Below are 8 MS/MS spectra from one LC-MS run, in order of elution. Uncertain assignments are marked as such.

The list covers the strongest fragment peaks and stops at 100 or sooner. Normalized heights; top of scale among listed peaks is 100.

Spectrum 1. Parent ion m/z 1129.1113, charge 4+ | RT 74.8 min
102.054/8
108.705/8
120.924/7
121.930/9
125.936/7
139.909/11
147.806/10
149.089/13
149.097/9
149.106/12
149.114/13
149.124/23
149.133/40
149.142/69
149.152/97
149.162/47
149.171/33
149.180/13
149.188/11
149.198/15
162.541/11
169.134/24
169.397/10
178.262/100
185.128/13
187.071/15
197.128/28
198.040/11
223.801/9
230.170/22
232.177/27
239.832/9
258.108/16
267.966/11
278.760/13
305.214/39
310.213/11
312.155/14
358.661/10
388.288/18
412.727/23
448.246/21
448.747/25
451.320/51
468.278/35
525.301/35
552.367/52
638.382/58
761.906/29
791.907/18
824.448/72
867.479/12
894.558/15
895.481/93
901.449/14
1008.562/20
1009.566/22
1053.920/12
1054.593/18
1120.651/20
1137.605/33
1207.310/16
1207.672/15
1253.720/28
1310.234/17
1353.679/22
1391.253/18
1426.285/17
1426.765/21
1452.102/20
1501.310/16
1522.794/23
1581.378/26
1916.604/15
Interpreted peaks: y(1) +K(tmtpro) (451.320), y(2) +T (552.367), y(6) (894.558), y(8) +PE (1120.651), y(21)++ (1426.285), b(1) +(tmtpro)-Y (468.278), b(2) +G (525.301), b(3) +I (638.382), b(5) +GE (824.448), b(6) +A (895.481), b(7) +L (1008.562), b(8) +E (1137.605), b(10) +SE (1353.679), int(GEA) (258.108), int(PVI) (310.213), immonium E (102.054), cleaved tag (305.214), b(7) iso1 (1009.566)
Candidate sequences:
  (tmtpro)-YGIGEALESEPVIAC(cam)N(deam)PYK(tmtpro)RPGPPSTPEASAITK(tmtpro) (unlikely)
  (tmtpro)-YGIGEALESEPVIAC(cam)NPYK(tmtpro)RPGPPSTPEASAITK(tmtpro) picked at isotope +1 (unlikely)

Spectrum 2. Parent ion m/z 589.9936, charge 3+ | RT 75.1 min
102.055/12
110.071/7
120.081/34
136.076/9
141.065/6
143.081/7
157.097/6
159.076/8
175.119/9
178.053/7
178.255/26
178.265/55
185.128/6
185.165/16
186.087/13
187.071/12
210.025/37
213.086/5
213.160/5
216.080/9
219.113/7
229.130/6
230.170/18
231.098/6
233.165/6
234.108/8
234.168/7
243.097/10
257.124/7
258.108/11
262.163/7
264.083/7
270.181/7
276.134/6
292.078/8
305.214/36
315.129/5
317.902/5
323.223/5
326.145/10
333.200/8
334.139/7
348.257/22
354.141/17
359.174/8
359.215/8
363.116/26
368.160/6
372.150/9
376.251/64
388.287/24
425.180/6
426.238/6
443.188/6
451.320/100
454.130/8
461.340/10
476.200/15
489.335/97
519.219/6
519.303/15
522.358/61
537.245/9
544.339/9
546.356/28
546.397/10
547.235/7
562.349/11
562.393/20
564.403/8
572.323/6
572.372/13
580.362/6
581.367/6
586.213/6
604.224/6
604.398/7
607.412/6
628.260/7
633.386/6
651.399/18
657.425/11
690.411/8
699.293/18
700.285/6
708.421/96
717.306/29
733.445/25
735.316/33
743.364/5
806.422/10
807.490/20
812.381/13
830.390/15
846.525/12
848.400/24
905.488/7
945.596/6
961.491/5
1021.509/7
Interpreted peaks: y(1) +K(tmtpro) (451.320), y(2) +A (522.358), y(3) +E (651.399), y(4) +G (708.421), y(5) +V (807.490), b(2) +C(cam)M (292.078), b(3) +A (363.116), b(4) +L (476.200), b(7) +STA (735.316), b(8) +I (848.400), b(9) +L (961.491), y(3)-H2O (633.386), y(4)-H2O (690.411), y(8)-NH3++ (544.339), b(7)-H2O (717.306), b(8)-H2O (830.390), a(2) (264.083), int(GEA) (258.108), int(LVG) (270.181), immonium E (102.055), cleaved tag (305.214)
Candidate sequences:
  C(cam)MALSTAILVGEAK(tmtpro) (confident)
Molecular formula: C70[13C]7H135N17[15N]2O23S2; Mass error: -0.3 ppm; Source protein: Methylmalonate-semialdehyde/malonate-semialdehyde dehydrogenase [acylating], mitochondrial (Aldh6a1, Q9EQ20); Organism: Mus musculus; Stretches of unproven order: C1-M2, S5-A7

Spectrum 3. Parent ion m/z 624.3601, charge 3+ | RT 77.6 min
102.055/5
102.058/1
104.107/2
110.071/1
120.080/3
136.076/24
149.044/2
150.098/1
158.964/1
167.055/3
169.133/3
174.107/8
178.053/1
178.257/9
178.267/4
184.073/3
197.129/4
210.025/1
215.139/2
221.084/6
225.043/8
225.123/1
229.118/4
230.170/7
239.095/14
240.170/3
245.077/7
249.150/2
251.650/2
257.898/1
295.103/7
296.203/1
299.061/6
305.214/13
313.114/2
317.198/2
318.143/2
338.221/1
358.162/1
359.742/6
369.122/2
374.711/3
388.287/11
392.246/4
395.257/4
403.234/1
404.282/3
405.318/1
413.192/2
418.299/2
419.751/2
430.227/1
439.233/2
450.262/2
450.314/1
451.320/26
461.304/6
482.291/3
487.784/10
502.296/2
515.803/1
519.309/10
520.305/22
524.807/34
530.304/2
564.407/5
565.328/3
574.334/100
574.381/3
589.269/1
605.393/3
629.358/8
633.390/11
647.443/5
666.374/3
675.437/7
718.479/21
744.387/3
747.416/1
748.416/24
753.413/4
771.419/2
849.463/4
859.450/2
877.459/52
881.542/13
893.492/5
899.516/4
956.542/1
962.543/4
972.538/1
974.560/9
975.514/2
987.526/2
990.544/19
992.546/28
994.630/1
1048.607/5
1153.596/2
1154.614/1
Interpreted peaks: y(1) +K(tmtpro) (451.320), y(2) +I (564.407), y(3) +T(-h2o) (647.443), y(4) +A (718.479), y(4)++ (359.742), y(5) +Y (881.542), y(6) +L (994.630), b(1) +(tmtpro)-S (392.246), b(2) +Q (520.305), b(3) +I (633.390), b(4) +D (748.416), b(5) +E (877.459), b(6) +L (990.544), b(2)-H2O (502.296), b(5)-H2O (859.450), b(6)-H2O (972.538), a(3) (605.393), a(5) (849.463), a(6) (962.543), int(YAT(-h2o)) (318.143), int(IDE) (358.162), immonium E (102.055), immonium Y (136.076), cleaved tag (305.214)
Candidate sequences:
  (tmtpro)-SQIDELYAT(-h2o)IK(tmtpro) (probable)
Molecular formula: C73[13C]14H141N15[15N]4O25; Mass error: -6.0 ppm; Source protein: Long-chain-fatty-acid--CoA ligase 1 (Acsl1, P41216); Organism: Mus musculus; Stretches of unproven order: none

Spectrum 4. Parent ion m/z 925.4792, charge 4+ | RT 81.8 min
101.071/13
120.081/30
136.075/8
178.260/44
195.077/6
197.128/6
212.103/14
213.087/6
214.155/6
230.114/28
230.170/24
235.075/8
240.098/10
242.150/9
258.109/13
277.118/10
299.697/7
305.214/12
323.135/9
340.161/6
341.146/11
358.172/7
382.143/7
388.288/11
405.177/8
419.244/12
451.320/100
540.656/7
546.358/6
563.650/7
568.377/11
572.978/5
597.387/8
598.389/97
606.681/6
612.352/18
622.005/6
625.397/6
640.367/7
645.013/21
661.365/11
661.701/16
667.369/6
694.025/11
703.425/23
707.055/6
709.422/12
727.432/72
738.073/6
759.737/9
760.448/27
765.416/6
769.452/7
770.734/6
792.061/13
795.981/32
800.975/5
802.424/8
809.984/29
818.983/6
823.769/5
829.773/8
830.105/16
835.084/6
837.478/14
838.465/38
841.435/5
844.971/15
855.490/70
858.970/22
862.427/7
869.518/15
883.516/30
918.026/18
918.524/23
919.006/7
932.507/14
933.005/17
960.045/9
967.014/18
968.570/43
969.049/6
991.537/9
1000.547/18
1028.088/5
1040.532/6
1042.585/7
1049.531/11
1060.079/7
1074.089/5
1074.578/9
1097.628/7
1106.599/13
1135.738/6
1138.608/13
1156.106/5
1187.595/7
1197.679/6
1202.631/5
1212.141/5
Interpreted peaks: none made
Candidate sequences: no confident match

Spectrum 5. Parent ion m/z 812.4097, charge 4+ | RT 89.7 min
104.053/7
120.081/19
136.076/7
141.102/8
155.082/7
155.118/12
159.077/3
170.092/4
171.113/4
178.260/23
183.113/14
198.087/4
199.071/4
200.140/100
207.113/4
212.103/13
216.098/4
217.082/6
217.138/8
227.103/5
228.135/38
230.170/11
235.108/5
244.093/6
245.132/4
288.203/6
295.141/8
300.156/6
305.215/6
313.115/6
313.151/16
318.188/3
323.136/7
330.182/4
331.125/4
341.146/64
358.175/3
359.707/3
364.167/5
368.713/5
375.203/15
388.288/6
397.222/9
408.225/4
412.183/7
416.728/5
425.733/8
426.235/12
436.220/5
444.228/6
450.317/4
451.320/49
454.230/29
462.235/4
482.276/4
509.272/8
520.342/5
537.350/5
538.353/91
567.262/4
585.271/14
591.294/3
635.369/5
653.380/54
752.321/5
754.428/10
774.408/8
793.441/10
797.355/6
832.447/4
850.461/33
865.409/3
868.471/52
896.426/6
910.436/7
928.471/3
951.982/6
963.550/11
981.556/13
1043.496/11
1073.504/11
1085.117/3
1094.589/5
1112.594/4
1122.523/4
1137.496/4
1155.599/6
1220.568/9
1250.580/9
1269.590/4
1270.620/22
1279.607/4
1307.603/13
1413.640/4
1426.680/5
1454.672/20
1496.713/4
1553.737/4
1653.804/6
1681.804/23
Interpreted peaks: y(1) +K(tmtpro) (451.320), y(2) +S (538.353), y(3) +D (653.380), y(4) +T (754.428), y(6) +GG (868.471), y(7) +L (981.556), y(8) +M (1112.594), b(2) +NI (228.135), b(3) +F (375.203), b(4) +S (462.235), b(9) (1155.599), b(10) +D (1270.620), b(12) +PE (1496.713), b(13) +G (1553.737), b(14) +Q (1681.804), y(2)-H2O (520.342), y(3)-H2O (635.369), y(3)-H2O++ (318.188), y(4)-H2O++ (368.713), y(5)-H2O (793.441), y(5)-H2O++ (397.222), y(6)-H2O (850.461), y(6)-H2O++ (425.733), y(7)-H2O (963.550), y(7)-H2O++ (482.276), y(8)-H2O (1094.589), y(13)-H2O++ (774.408), b(3)-NH3 (358.175), b(4)-H2O (444.228), b(5)-H2O (591.294), a(2) (200.140), a(14) (1653.804), int(PG) (155.082), int(GT) (159.077), int(LG) (171.113), int(GGT-H2O) (198.087), int(TD-H2O) (199.071), int(FS-CO) (207.113), int(PGG) (212.103), int(GGT) (216.098), int(TD) (217.082), int(LM-CO) (217.138), int(PE) (227.103), int(FS) (235.108), int(GGE) (244.093), int(LM) (245.132), int(GEL) (300.156), int(GGTD) (331.125), int(PGGE) (341.146), int(PEGQ) (412.183), int(PGGEL) (454.230), int(PGGELM) (585.271), immonium M (104.053), immonium F (120.081), immonium Y (136.076), cleaved tag (305.215)
Candidate sequences:
  NIFSFYLNRDPEGQPGGELMLGGTDSK(tmtpro) (confident)
Molecular formula: C137[13C]7H221N35[15N]2O46S; Mass error: +3.4 ppm; Stretches of unproven order: N1-I2, F5-R9, P11-E12, P15-L19

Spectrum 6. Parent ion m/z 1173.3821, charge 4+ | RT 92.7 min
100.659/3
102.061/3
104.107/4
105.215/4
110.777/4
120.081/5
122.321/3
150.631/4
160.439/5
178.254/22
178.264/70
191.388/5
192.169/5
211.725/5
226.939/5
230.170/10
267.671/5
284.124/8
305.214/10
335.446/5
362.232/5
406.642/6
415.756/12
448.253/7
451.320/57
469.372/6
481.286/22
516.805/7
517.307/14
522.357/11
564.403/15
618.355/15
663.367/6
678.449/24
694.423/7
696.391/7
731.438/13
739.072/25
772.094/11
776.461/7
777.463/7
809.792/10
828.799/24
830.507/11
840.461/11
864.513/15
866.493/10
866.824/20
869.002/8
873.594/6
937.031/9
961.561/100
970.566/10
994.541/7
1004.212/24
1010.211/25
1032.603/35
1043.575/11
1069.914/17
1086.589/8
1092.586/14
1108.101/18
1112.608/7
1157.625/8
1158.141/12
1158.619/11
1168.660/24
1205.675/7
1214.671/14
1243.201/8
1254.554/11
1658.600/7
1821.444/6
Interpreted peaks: y(1) +K(tmtpro) (451.320), y(2) +L (564.403), y(3) +N (678.449), y(5) +GE (864.513), y(6)++ +P (481.286), y(7) +A (1032.603), y(7)++ (516.805), b(1) +(tmtpro)-G (362.232), b(3) +QQ (618.355), b(4) +L (731.438), b(5) +V (830.507), b(7) +MM (1092.586), b(11)++ (937.031), b(12)++ +N(deam) (994.541), b(12)+++ (663.367), b(13)+++ +V (696.391), b(15)++ +EV (1158.141), b(16)++ +L (1214.671), b(18)+++ +GI (866.824), b(22)+++ (1010.211), b(16)-H2O++ (1205.675), b(28)-NH3++ (1821.444), int(PGE) (284.124), cleaved tag (305.214)
Candidate sequences:
  (tmtpro)-GQQLVMMPNK(tmtpro)HN(deam)VEVLGILSDDVETDSVAPGENLK(tmtpro) (possible)
  (tmtpro)-GQQLVMMPNK(tmtpro)HNVEVLGILSDDVETDSVAPGENLK(tmtpro) picked at isotope +1 (unlikely)
  (tmtpro)-GQQLVMMPN(deam)K(tmtpro)HNVEVLGILSDDVETDSVAPGENLK(tmtpro) (unlikely)
Source protein: Eukaryotic peptide chain release factor GTP-binding subunit ERF3A (Gspt1, Q8R050); Organism: Mus musculus

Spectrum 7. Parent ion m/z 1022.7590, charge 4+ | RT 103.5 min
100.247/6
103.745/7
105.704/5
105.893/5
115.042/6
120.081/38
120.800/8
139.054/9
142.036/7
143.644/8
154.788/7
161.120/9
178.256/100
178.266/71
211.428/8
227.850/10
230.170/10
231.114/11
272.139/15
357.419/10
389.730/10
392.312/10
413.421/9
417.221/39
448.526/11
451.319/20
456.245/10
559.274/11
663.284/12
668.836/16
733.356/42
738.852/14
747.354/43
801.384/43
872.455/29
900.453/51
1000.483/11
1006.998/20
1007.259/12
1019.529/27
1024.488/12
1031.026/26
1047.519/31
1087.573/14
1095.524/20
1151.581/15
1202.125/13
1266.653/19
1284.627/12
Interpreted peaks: y(3) +QNR (417.221), y(5) +MD (663.284), y(8) +FTI (1024.488), y(9) +A (1095.524), y(14)++ (1031.026), y(15)++ +I (1087.573), y(16)++ +Q (1151.581), y(17)++ +T (1202.125), b(8) (801.384), b(9) +V (900.453), b(10) +F (1047.519), y(2)-NH3 (272.139), b(11)-NH3++ (559.274), a(9) (872.455), a(10) (1019.529), immonium F (120.081)
Candidate sequences:
  RIEGGSSNVFSM(ox)FEQTQIQEFK(tmtpro)EAFTIMDQNR (probable)
Molecular formula: C171[13C]7H276N46[15N]2O58S2; Mass error: +8.0 ppm; Source protein: Myosin regulatory light chain 2, ventricular/cardiac muscle isoform (Myl2, P51667); Organism: Mus musculus; Stretches of unproven order: R1-N8, S11-Q15, Q19-E23, F25-I27, M28-D29, Q30-R32

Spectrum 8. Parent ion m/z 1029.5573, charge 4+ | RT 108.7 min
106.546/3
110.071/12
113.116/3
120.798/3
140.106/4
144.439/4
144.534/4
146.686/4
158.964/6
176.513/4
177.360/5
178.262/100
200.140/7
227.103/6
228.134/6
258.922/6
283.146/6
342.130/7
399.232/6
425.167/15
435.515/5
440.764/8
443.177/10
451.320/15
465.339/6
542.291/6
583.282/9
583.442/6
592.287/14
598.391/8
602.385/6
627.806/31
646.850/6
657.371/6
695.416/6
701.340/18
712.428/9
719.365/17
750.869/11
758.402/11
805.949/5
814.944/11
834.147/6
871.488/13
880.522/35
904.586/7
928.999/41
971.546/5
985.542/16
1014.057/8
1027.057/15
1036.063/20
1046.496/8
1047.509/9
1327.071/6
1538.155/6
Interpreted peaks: y(1) +K(tmtpro) (451.320), y(2) +F (598.391), y(3) +N (712.428), y(5) +PA (880.522), y(5)++ (440.764), b(7)++ (657.371), b(9)++ +DS (758.402), b(10)++ +L (814.944), b(11)++ +L (871.488), b(12)++ +D (928.999), b(13)++ +L (985.542), b(14)++ +T (1036.063), b(14)-H2O++ (1027.057), int(PED) (342.130), int(TPED) (443.177)
Candidate sequences:
  (tmtpro)-K(tmtpro)GEFAGDDSLLDLTPEDTVFYVGGVPANFK(tmtpro) picked at isotope +1 (probable)
Molecular formula: C170[13C]21H292N36[15N]6O57; Source protein: Laminin subunit alpha-4 (Lama4, P97927); Organism: Mus musculus; Stretches of unproven order: K1-D7, D8-S9, P15-V25, P26-A27

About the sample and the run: Origin (species): Mus musculus. Conditions of this sample: material: heart. Proteolysis: trypsin. Precursors were fragmented using HCD; instrument: Orbitrap Fusion Lumos.